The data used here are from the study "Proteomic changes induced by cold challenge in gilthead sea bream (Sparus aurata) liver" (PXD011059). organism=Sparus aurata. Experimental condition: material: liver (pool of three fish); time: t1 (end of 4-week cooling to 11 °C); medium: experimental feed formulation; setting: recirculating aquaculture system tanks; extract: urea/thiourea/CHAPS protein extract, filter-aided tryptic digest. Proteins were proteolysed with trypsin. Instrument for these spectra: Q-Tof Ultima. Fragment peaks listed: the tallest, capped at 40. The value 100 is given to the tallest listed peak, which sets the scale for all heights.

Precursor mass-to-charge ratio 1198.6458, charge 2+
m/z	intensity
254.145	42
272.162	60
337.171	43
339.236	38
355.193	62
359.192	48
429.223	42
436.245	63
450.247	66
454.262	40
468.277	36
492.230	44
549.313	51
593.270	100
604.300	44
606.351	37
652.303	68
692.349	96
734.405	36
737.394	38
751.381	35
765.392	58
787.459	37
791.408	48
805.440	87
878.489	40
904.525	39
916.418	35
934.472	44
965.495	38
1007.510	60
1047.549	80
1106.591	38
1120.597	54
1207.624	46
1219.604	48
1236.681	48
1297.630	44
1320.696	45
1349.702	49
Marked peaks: y4 = 492.23, y5 = 593.27, y6 = 692.35, y7 = 805.44, y8 = 934.47, y9 = 1047.55, b3 = 272.16, b12 = 1236.68, y3-H2O = 359.19, b3-H2O = 254.15, b5-H2O = 468.28, internal AQHI = 450.25
Interpretation: LGTITVSEVAQHILELVTDETK
How sure: 90%
Modified residues: none; Formula: C105H178N26O37; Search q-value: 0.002; From protein: 15-hydroxyprostaglandin dehydrogenase [NAD(+)] (zgc:56585, A0A671YDM0); Residues: 276-297; Species: Sparus aurata; Residues whose order the peaks leave open: L1-T3, I4-H12, D19-K22